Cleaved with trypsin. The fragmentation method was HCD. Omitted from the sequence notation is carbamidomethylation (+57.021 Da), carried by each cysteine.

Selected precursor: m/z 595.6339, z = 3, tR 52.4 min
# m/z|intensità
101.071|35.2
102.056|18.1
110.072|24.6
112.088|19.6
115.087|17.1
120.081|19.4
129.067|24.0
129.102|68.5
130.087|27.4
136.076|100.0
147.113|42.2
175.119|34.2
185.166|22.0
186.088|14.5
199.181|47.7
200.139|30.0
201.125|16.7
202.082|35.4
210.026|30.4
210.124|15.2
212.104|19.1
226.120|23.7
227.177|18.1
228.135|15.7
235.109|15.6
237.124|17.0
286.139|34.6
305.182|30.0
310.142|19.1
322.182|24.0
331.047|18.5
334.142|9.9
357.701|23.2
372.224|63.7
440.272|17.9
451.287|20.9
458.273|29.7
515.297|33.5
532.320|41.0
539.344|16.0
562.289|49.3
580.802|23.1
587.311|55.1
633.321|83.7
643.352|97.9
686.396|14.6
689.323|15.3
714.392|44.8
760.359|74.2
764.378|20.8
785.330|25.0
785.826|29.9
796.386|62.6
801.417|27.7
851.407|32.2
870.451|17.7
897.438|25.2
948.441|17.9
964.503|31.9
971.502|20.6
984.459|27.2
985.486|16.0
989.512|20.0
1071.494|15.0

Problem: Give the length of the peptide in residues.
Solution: Residue count: 17.

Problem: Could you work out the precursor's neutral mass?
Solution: 1783.880 Da. Working: subtract the proton mass 1.00728 from the m/z, then multiply by 3.

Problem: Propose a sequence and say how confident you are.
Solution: {"RSLTGQASSTYAEQTGK": "confident, 99%"}

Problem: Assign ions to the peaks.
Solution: 101.07: immonium Q, 102.06: immonium E, 112.09: immonium R-NH3, 129.10: y1-H2O, 130.09: y1-NH3, 136.08: immonium Y, 147.11: y1, 186.09: internal GQ, 201.13: internal SL, 235.11: internal YA, 305.18: y3, 322.18: b6^2+, 357.70: b7^2+, 458.27: b4, 515.30: b5, 562.29: y5, 633.32: y6, 643.35: b6, 686.40: a7, 714.39: b7, 796.39: y7, 801.42: b8, 870.45: b9-H2O, 897.44: y8, 971.50: b10-H2O, 984.46: y9, 989.51: b10, 1071.49: y10

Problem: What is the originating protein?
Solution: Acyl-CoA dehydrogenase family member 10 (ACAD10, Q6JQN1), residues 568 to 584.

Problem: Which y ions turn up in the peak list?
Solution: y1, y3, y5, y6, y7, y8, y9 and y10.